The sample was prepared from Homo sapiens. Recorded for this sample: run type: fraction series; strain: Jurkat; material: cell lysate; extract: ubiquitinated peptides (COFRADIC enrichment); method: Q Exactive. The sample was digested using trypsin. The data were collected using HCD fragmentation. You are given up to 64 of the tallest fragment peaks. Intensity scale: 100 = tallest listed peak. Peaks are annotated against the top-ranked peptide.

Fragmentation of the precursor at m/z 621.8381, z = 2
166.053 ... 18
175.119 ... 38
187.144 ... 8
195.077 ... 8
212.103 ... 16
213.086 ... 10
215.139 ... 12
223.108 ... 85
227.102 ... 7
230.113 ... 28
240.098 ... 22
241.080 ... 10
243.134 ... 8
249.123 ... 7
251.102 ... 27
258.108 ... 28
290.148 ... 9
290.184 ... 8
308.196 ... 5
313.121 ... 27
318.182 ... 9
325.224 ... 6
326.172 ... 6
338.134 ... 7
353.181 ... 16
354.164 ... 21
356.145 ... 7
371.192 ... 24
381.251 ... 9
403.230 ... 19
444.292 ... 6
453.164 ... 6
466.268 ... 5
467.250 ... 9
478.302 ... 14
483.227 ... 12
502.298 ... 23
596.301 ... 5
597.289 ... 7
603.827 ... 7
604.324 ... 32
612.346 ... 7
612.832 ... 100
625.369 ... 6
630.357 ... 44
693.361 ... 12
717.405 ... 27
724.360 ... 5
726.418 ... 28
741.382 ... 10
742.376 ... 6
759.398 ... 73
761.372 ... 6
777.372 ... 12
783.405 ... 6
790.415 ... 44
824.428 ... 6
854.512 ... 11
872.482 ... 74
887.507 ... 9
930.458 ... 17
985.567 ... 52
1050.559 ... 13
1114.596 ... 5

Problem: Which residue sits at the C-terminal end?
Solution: R (arginine).

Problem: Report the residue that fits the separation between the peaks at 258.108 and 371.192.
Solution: Observed difference: 113.084. Matching residue: leucine or isoleucine (L/I). Residue mass: 113.084.

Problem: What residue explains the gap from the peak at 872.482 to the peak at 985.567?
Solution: The separation is 113.085, consistent with leucine or isoleucine (L/I) at residue mass 113.084.

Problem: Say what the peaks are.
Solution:
- 175.119: y(1) +R
- 290.148: y(2) +N[Deamidated]
- 403.230: y(3) +L
- 502.298: y(4) +V
- 630.357: y(5) +Q
- 759.398: y(6) +E
- 872.482: y(7) +L
- 985.567: y(8) +I
- 258.108: b(2) +QE
- 371.192: b(3) +I
- 741.382: b(6) +LEQ
- 742.376: y(6)-NH3
- 240.098: b(2)-H2O
- 241.080: b(2)-NH3
- 353.181: b(3)-H2O
- 354.164: b(3)-NH3
- 466.268: b(4)-H2O
- 467.250: b(4)-NH3
- 230.113: a(2)
- 612.832: p-H2O++
- 215.139: internal EI-CO
- 243.134: internal EI

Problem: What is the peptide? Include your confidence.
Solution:
* QEILEQVLN[Deamidated]R (0.99)

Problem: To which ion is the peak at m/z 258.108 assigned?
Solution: What appears at m/z 258.108 is b(2), namely the first 2 residues (QE), charge 1+.